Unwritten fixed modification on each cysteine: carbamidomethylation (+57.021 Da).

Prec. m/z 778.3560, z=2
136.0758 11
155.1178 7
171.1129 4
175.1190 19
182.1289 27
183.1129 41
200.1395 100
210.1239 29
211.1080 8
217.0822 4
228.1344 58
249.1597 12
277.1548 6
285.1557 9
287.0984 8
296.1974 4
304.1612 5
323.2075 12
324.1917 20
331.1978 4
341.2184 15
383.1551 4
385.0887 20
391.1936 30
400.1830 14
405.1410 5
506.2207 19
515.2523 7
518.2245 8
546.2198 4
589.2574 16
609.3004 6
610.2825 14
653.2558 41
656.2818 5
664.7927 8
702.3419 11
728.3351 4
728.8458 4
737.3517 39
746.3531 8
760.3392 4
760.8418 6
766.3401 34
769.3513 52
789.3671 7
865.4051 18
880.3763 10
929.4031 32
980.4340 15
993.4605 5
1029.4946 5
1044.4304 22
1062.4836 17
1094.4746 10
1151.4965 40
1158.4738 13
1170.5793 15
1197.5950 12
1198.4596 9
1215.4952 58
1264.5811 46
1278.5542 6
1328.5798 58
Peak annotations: [(136.0758, "Imm-Y"), (171.1129, "int(LG)"), (175.1190, "y1"), (200.1395, "a2"), (210.1239, "b2-H2O"), (211.1080, "b2-NH3"), (217.0822, "int(SE)"), (228.1344, "b2"), (249.1597, "int(YI-CO)"), (277.1548, "int(YI)"), (285.1557, "int(LGN)"), (287.0984, "int(GND)"), (304.1612, "y2"), (323.2075, "b3-H2O"), (324.1917, "b3-NH3"), (341.2184, "b3"), (391.1936, "y3"), (400.1830, "int(LGND)"), (506.2207, "y4"), (589.2574, "y5-CH4SO"), (609.3004, "b6-H2O"), (610.2825, "b6-NH3"), (653.2558, "y5"), (656.2818, "y11-NH3++"), (664.7927, "y11++"), (702.3419, "y6-CH4SO"), (746.3531, "parent-CH4SO++"), (766.3401, "y6"), (769.3513, "parent-H2O++"), (865.4051, "y7-CH4SO"), (929.4031, "y7"), (980.4340, "y8-CH4SO"), (1044.4304, "y8"), (1094.4746, "y9-CH4SO"), (1151.4965, "y10-CH4SO"), (1158.4738, "y9"), (1198.4596, "y10-NH3"), (1215.4952, "y10"), (1264.5811, "y11-CH4SO"), (1328.5798, "y11")]
Potential peptides:
1. QVLGNDYIM[+15.9949]DSER, 0.99
PTMs: oxidation on M9
Theoretical neutral mass: 1554.6984 Da
Precursor mass error: -0.6 ppm
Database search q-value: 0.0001

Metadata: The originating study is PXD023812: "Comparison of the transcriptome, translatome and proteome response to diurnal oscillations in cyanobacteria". The sample was sourced from Synechocystis sp. PCC 6803 substr. GT-I. Sample details: strain: PCC 6803 substrain GT-I; material: cells; medium: BG-11; setting: turbidostat photobioreactor, artificial day-night light regime, 7% CO2. Proteolytic enzyme: trypsin. Precursors were fragmented using HCD; instrument: Q Exactive HF.